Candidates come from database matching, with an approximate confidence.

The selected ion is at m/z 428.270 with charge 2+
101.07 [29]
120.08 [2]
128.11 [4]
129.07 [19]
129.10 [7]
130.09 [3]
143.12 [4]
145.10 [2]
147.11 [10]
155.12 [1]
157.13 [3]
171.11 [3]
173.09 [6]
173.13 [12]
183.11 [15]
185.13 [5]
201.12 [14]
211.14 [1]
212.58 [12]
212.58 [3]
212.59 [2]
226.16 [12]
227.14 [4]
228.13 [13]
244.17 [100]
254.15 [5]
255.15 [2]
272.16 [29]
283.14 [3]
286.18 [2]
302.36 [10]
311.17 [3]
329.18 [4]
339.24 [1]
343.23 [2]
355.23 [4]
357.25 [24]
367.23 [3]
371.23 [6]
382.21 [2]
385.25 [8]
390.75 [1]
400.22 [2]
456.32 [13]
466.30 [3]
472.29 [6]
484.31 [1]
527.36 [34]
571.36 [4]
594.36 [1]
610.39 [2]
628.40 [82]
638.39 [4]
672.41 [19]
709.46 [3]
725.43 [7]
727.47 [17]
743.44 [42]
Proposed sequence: GAVTAVLPK
Match confidence: 99%
Runners-up: n/a
Chemical formula: C39H70N10O11 | Cleavages seen: 7 of 8 | Protein match: Sec translocon accessory complex subunit YajC (yajC, A0A129BXR8) | Position in protein: 97-105 | Species: Legionella pneumophila | Neutral mass: 854.525 Da | Order taken from the database: G1-A2
Annotated peaks: 147.11 -> y1 | 244.17 -> y2 | 357.25 -> y3 | 456.32 -> y4 | 527.36 -> y5 | 628.40 -> y6 | 727.47 -> y7 | 129.07 -> b2 | 228.13 -> b3 | 329.18 -> b4 | 400.22 -> b5 | 129.10 -> y1-H2O | 130.09 -> y1-NH3 | 226.16 -> y2-H2O | 227.14 -> y2-NH3 | 339.24 -> y3-H2O | 610.39 -> y6-H2O | 709.46 -> y7-H2O | 355.23 -> y7-H2O²⁺ | 390.75 -> y8-H2O²⁺ | 311.17 -> b4-H2O | 382.21 -> b5-H2O | 594.36 -> b7-H2O | 101.07 -> a2 | 143.12 -> internal-AV-CO | 145.10 -> internal-TA-CO | 171.11 -> internal-AV | 173.09 -> internal-TA | 173.13 -> internal-VT-CO | 183.11 -> internal-VT-H2O | 201.12 -> internal-VT | 211.14 -> internal-LP | 254.15 -> internal-AVT-H2O | 272.16 -> internal-AVT | 371.23 -> internal-VTAV | 385.25 -> internal-TAVL

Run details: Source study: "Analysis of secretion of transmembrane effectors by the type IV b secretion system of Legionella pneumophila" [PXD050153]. The biological source of the sample is Legionella pneumophila. The digest was prepared with trypsin. MS instrument: Q Exactive | fragmentation: HCD.